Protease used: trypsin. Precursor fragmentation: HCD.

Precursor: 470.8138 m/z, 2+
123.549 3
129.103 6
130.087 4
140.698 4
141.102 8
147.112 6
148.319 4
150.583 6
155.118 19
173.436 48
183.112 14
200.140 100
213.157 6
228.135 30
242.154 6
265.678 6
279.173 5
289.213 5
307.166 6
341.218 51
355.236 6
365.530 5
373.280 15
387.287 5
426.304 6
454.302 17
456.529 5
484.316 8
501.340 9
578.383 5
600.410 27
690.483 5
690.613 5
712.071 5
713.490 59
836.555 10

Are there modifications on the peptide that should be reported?
None.

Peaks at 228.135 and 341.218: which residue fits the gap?
That is a gap of 113.083, so it matches leucine or isoleucine (L/I) (residue mass 113.084).

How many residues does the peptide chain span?
It contains 8 residues.

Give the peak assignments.
ion	m/z
y1 +K	147.112
y3 +LL	373.280
y4 +Q	501.340
y5 +V	600.410
y6 +I	713.490
b2 +NI	228.135
b3 +I	341.218
y1-H2O	129.103
y1-NH3	130.087
y4-NH3	484.316
a2	200.140
int IV	213.157
int QLL	355.236
int IIVQ	454.302

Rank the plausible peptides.
NIIVQLLK, 0.99